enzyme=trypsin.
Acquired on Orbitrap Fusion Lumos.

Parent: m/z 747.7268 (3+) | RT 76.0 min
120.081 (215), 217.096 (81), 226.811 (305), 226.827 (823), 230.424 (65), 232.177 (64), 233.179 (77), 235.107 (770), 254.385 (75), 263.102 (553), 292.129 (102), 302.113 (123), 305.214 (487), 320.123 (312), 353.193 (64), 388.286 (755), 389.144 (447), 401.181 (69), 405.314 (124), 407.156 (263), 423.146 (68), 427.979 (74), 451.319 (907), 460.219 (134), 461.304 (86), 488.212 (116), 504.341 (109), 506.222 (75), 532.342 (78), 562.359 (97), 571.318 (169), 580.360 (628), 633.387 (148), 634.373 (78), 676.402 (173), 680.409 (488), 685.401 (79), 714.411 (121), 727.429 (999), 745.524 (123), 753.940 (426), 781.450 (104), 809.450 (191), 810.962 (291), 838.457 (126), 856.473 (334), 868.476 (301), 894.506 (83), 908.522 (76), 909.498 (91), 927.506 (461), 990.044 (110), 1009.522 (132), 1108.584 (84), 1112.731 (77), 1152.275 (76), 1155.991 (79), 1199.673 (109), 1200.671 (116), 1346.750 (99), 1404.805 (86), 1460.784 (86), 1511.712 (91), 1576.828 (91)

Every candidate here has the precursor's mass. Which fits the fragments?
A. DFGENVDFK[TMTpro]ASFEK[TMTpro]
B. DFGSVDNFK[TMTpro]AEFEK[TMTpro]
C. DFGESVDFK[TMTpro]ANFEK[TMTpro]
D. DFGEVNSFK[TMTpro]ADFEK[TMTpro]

Candidate B: DFGSVDNFK[TMTpro]AEFEK[TMTpro]. Ion types: b and y; matched: 6 for A, 14 for B, 6 for C and 6 for D.

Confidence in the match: 99%
What each peak is: 120.081: imm. F, 235.107: a2, 263.102: b2, 292.129: a3, 302.113: b3-H2O, 305.214: intact tag, 320.123: b3, 389.144: b4-H2O, 407.156: b4, 451.319: y1, 488.212: b5-H2O, 504.341: K[TMTpro]A internal, 506.222: b5, 580.360: y2, 633.387: K[TMTpro]AE internal, 680.409: y6^2, 727.429: y3, 753.940: y7^2, 809.450: DNFK[TMTpro] internal, 810.962: y8^2, 838.457: y4-H2O, 856.473: y4, 868.476: y9^2, 909.498: y5-H2O, 927.506: y5, 990.044: y12^2